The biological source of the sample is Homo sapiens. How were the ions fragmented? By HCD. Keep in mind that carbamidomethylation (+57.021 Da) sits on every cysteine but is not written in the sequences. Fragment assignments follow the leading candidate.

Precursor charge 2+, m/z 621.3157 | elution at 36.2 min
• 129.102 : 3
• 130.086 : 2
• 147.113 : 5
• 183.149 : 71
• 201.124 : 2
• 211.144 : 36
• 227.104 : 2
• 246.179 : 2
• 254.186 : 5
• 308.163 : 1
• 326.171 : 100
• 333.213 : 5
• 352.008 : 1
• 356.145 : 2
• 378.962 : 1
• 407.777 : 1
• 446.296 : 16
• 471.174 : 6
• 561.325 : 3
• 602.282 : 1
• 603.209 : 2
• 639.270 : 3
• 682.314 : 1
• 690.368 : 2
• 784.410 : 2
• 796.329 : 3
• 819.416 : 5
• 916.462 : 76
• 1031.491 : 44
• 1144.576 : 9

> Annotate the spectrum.
326.171: b3 | 916.462: y8 | 183.149: a2 | 1031.491: y9 | 211.144: b2 | 446.296: y4 | 1144.576: y10 | 471.174: internal DPEE | 333.213: y3 | 819.416: y7 | 147.113: y1 | 561.325: y5 | 129.102: y1-H2O | 796.329: b7 | 690.368: y6 | 246.179: y2 | 201.124: internal LS | 356.145: internal PEE | 227.104: internal PE | 130.086: y1-NH3 | 308.163: b3-H2O

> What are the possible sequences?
{"PLDPEEDLSVK": 0.99}